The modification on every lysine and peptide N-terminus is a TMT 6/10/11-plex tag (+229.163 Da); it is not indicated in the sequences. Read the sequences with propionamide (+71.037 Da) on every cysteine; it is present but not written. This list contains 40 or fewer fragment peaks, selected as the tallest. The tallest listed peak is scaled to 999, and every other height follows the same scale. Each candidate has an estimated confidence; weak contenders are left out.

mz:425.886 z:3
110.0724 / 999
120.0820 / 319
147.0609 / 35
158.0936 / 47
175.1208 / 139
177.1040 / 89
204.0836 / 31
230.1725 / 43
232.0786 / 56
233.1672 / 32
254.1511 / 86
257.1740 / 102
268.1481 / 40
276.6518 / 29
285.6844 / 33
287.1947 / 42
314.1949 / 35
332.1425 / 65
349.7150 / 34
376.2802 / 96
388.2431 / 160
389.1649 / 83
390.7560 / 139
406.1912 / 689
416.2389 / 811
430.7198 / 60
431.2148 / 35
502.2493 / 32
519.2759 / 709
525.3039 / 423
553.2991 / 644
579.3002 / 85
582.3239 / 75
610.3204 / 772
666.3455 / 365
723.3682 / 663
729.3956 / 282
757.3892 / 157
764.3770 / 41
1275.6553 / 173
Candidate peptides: {"GEHGFIGCR": "99%"}
Modified residues: only the fixed ones; Molecular formula: C52[13C]4H87N16[15N]O15S; Monoisotopic mass: 1274.6393 Da; Bond coverage: 7 of 8; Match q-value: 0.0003; Taxon: Mus musculus; Neutral mass: 1274.636 Da
Identified fragments: 110.07: imm H | 120.08: imm F | 158.09: y1-NH3 | 175.12: y1 | 204.08: internal GC-CO | 230.17: tag ion | 232.08: internal GC | 268.15: b3-H2O^2 | 287.19: b1 | 332.14: y2-NH3 | 388.24: a2 | 389.16: y3-NH3 | 406.19: y3 | 416.24: b2 | 430.72: y7^2 | 502.25: y4-NH3 | 519.28: y4 | 525.30: a3 | 553.30: b3 | 582.32: a4 | 610.32: b4 | 666.35: y5 | 723.37: y6 | 729.40: a5 | 757.39: b5 | 1275.66: parent

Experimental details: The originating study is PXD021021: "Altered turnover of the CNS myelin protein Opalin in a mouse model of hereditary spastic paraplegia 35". Material from Mus musculus was analysed. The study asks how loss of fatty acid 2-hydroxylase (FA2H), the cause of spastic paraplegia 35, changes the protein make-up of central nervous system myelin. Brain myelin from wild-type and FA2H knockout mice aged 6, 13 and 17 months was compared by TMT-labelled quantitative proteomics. Recorded for this sample: material: brain myelin; mixed conditions: wild type and FA2H knockout at 6, 13 and 17 months. Peptides were generated by digestion with trypsin. MS used: LTQ Orbitrap Velos. Fragments with a clear isotope pattern were recalculated as singly charged ions.